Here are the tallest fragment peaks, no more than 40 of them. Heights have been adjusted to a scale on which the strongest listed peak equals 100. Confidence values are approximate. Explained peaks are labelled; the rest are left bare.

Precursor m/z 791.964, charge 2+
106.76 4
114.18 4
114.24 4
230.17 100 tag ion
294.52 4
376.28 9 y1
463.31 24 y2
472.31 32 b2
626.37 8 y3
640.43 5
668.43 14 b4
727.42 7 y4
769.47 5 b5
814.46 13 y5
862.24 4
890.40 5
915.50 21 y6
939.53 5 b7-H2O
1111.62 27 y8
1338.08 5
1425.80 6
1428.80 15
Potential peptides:
#1 K[TMT6plex]NPVTSTYSK[TMT6plex] [weak, 60%]
#2 [TMT6plex]-KNPVTSTYSK[TMT6plex] [very weak, 35%]
Source protein: 5'-AMP-activated protein kinase catalytic subunit alpha-1 (PRKAA1, Q13131) | Position in protein: 448-457 | Precursor neutral mass: 1581.913 Da

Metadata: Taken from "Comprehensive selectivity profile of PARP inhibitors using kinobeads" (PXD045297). Organism(s): Homo sapiens. Lysate mix (HEK293, K-562, placenta, HepG2) incubated with kinobeads and inhibitor dose series (30 uM start, 5-fold dilution); TMT labelled, no offline fractionation, Orbitrap LC-MS/MS. The sample: material: lysate mix of HEK293, K-562, HepG2 cells and placenta; method: kinobeads pull-down, TMT labelled. The protease used was trypsin.